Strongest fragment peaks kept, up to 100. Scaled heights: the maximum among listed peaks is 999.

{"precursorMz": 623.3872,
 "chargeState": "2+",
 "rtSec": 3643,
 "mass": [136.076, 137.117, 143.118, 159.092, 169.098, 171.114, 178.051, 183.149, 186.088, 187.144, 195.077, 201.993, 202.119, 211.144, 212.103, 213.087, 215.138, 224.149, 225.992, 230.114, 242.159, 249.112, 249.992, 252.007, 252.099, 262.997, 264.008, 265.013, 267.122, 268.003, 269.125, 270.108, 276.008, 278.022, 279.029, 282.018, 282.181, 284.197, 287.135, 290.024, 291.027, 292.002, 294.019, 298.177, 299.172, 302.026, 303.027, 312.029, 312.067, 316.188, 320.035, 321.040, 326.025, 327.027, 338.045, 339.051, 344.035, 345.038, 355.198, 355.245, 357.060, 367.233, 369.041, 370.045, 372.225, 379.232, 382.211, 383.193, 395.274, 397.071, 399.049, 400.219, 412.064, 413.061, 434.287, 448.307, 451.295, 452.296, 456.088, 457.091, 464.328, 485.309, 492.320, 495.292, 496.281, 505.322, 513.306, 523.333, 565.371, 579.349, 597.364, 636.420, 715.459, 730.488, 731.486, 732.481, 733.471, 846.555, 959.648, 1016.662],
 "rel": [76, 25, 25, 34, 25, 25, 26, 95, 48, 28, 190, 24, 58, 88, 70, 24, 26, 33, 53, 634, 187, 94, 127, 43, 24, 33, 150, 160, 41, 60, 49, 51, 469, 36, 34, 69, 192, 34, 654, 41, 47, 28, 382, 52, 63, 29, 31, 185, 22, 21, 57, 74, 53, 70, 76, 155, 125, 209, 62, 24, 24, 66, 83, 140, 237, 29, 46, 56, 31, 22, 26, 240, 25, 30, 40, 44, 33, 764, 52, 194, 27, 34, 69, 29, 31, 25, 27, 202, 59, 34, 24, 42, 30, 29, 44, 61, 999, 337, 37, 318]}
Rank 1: TQGIIPLAPISK(+8.01)
Reliability: confident, 99%
Modified residues: a heavy SILAC label on K12; Molecular formula: C51[13C]6H100N12[15N]2O16; Calculated mass: 1244.7584 Da; Precursor mass error: +1.2 ppm; Bond coverage: 9 of 11; Species: Homo sapiens; Neutral mass: 1244.760 Da
Annotation:
242.159  y2+
355.245  y3+
452.296  y4+
523.333  y5+
636.420  y6+
733.471  y7+
846.555  y8+
959.648  y9+
1016.662  y10+
230.114  b2+
287.135  b3+
400.219  b4+
513.306  b5+
137.117  y1-H2O+
224.149  y2-H2O+
434.287  y4-H2O+
505.322  y5-H2O+
715.459  y7-H2O+
212.103  b2-H2O+
213.087  b2-NH3+
269.125  b3-H2O+
270.108  b3-NH3+
382.211  b4-H2O+
383.193  b4-NH3+
495.292  b5-H2O+
496.281  b5-NH3+
202.119  a2+
372.225  a4+
485.309  a5+
143.118  internal GI-CO
169.098  internal AP
171.114  internal GI
183.149  internal IP-CO
186.088  internal QG
211.144  internal IP
282.181  internal PLA
284.197  internal GII
298.177  internal PIS
299.172  internal QGI
379.232  internal PLAP
492.320  internal PLAPI
579.349  internal PLAPIS

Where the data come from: organism=Homo sapiens. Experimental condition: strain: HAP1; material: cells; dose: 5 µM; time: 4 hours; extract: diGly (ubiquitin remnant) peptide enrichment. Proteins were cut into peptides with trypsin. Setup: Q Exactive Plus, HCD.